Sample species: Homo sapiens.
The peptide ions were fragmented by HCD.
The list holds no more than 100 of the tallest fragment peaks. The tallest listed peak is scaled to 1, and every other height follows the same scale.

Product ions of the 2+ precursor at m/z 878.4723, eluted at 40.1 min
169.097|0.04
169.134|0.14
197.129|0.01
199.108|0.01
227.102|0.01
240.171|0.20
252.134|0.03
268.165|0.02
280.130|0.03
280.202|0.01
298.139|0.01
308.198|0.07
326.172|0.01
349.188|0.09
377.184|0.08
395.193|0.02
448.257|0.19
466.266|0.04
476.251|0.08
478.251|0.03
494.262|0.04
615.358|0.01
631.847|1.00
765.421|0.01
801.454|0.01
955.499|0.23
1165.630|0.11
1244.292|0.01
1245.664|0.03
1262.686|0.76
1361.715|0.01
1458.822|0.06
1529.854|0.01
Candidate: EPAPVPPIPNEQQLAR, high
Chemical formula: C78H126N22O24
Calculated monoisotopic mass: 1754.9315 Da
Precursor mass error: -0.8 ppm
Intensity explained: 84%
Backbone bonds with an ion: 7 of 15
Order taken from the database: E1-P2, P7-I8, P9-E11, Q12-R16
Assignments: {"int PA": 169.097, "int PV-CO": 169.134, "int PV": 197.129, "a2": 199.108, "b2": 227.102, "int APV": 268.165, "b3-H2O": 280.130, "b3": 298.139, "int PPI": 308.198, "b4-H2O": 377.184, "b4": 395.193, "a5": 466.266, "b5-H2O": 476.251, "y8²⁺": 478.251, "b5": 494.262, "y5": 615.358, "y11²⁺": 631.847, "y14²⁺": 765.421, "b8": 801.454, "y8": 955.499, "y10": 1165.630, "y11-NH3": 1245.664, "y11": 1262.686, "y13": 1458.822, "y14": 1529.854}